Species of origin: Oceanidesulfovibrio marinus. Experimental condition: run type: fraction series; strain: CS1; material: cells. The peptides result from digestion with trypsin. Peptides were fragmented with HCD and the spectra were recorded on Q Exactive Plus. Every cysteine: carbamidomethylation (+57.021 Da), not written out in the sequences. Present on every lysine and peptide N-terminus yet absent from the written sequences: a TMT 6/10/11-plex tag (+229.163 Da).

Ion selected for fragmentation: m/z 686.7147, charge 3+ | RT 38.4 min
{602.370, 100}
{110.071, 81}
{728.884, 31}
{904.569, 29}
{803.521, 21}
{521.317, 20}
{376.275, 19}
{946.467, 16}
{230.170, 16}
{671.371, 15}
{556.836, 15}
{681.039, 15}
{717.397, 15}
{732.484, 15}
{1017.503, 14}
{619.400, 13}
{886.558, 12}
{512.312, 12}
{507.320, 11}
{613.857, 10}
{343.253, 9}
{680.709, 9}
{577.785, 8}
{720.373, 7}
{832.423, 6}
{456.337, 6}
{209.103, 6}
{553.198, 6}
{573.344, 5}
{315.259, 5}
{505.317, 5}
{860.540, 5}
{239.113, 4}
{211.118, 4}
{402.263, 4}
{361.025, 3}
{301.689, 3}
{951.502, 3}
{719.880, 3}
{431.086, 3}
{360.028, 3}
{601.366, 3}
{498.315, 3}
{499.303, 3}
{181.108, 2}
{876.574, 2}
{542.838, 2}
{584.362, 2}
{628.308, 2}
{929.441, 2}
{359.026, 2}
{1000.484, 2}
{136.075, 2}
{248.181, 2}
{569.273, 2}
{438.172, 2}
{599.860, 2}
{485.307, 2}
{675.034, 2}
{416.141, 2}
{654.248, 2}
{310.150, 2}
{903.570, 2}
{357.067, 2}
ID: ILYIATHANDDPEK
Confidence: 99%
Modifications: only the fixed ones | Formula: C87[13C]8H150N20[15N]2O28 | Theoretical neutral mass: 2057.1199 Da | Share of listed intensity explained: 89% | Bonds covered: 13 of 13 | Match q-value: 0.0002 | Taxon: Oceanidesulfovibrio marinus | Order taken from the database: none
Fragment ions: [(376.275, "y1 +K"), (505.317, "y2 +E"), (602.370, "y3 +P"), (301.689, "y3^2+"), (717.397, "y4 +D"), (832.423, "y5 +D"), (946.467, "y6 +N"), (1017.503, "y7 +A"), (577.785, "y8^2+ +H"), (628.308, "y9^2+ +T"), (720.373, "y11^2+ +IA"), (343.253, "b1 +I"), (456.337, "b2 +L"), (619.400, "b3 +Y"), (732.484, "b4 +I"), (803.521, "b5 +A"), (904.569, "b6 +T"), (521.317, "b7^2+ +H"), (556.836, "b8^2+ +A"), (613.857, "b9^2+ +N"), (671.371, "b10^2+ +D"), (728.884, "b11^2+ +D"), (584.362, "y3-H2O"), (929.441, "y6-NH3"), (1000.484, "y7-NH3"), (569.273, "y8-NH3^2+"), (886.558, "b6-H2O"), (512.312, "b7-H2O^2+"), (719.880, "b11-H2O^2+"), (315.259, "a1"), (876.574, "a6"), (680.709, "prec-H2O^3+"), (681.039, "prec-NH3^3+"), (181.108, "int. HA-CO"), (209.103, "int. HA"), (211.118, "int. TH-CO"), (239.113, "int. TH"), (310.150, "int. ATH"), (416.141, "int. ANDD"), (438.172, "int. HAND"), (110.071, "Imm-H"), (136.075, "Imm-Y"), (230.170, "whole tag")]